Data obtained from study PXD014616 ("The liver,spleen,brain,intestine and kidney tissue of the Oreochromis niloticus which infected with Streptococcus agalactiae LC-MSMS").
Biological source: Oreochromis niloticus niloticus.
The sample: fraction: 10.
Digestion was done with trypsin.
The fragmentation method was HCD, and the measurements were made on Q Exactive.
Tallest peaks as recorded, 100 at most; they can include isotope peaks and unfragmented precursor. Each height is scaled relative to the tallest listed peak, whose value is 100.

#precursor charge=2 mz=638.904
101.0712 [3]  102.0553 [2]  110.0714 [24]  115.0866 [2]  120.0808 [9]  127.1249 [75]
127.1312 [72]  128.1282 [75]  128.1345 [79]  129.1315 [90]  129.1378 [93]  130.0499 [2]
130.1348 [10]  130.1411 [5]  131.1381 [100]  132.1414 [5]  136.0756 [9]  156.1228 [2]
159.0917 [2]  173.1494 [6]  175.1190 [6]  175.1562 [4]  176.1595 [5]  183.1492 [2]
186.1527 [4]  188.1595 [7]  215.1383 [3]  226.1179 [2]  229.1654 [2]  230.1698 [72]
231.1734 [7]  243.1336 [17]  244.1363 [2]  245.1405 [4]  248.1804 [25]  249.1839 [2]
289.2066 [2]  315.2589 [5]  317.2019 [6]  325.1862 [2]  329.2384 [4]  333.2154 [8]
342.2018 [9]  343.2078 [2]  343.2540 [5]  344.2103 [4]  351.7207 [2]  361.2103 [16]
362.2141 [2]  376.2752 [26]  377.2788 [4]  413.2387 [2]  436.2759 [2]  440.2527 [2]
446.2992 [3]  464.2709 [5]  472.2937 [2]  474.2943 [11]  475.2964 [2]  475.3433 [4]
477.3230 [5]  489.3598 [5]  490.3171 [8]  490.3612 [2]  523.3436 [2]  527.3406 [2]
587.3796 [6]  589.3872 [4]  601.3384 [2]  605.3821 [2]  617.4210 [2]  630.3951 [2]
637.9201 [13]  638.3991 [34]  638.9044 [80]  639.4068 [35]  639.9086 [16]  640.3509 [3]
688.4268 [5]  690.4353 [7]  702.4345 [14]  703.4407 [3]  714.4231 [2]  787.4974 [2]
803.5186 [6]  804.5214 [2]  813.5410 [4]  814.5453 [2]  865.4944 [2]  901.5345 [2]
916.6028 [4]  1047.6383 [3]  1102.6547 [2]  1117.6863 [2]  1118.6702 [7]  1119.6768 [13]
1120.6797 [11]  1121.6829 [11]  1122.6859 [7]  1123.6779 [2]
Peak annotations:
* 127.12 = reporter ion
* 127.13 = reporter ion
* 128.13 = reporter ion
* 128.13 = reporter ion
* 129.13 = reporter ion
* 129.14 = reporter ion
* 130.13 = reporter ion
* 130.14 = reporter ion
* 131.14 = reporter ion
* 132.14 = reporter ion 13C
* 230.17 = whole tag
* 231.17 = whole tag 13C
* 333.22 = a1
* 361.21 = b1
* 362.21 = b1 13C
* 376.28 = y1
* 377.28 = y1 13C
* 446.30 = a2
* 474.29 = b2
* 475.30 = b2 13C
* 490.32 = y2
* 587.38 = b3
* 589.39 = y3
* 630.40 = p-NH3(2+)
* 638.90 = p(2+)
* 639.41 = p(2+) 13C
* 639.91 = p(2+) 13C2
* 688.43 = b4
* 690.44 = y4
* 787.50 = b5
* 803.52 = y5
* 804.52 = y5 13C
* 901.53 = b6
* 916.60 = y6
Suggested sequence: (+229.16)-MILTVNK(+229.16), very strong, 99%
Chemical formula: C52[13C]8H107N11[15N]2O14S
Bonds covered: 6 of 6
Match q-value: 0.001
From protein: Integrin alpha-L (LOC100708437, I3J5F1)
Position in protein: 910-916
Species: Oreochromis niloticus